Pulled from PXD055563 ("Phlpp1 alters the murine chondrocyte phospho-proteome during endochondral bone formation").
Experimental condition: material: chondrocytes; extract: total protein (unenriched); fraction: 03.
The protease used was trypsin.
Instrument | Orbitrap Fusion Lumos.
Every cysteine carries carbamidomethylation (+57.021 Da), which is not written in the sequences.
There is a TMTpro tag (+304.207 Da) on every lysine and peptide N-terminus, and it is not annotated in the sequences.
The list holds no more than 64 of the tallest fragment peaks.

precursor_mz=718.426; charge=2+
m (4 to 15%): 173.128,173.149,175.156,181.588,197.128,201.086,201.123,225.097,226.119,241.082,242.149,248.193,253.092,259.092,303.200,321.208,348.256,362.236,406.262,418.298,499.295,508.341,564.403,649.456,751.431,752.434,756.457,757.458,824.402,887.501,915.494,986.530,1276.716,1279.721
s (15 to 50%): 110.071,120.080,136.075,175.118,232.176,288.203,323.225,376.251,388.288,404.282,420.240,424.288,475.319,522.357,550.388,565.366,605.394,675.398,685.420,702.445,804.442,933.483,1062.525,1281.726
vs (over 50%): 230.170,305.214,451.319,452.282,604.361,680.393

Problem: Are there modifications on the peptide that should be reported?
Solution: Nope.

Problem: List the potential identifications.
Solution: FLDAYAK
Confidence in the match: almost certain, 99%
Close rivals: none found

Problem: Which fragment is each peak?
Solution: 451.319: y_1 | 522.357: y_2 | 685.420: y_3 | 756.457: y_4 | 452.282: b_1 | 565.366: b_2 | 680.393: b_3 | 751.431: b_4 | 424.288: a_1 | 120.080: immonium F | 136.075: immonium Y | 305.214: intact tag

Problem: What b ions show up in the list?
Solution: b1, b2, b3 and b4.

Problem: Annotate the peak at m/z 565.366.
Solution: m/z 565.366 is b_2: the first 2 residues (FL), charge 1+.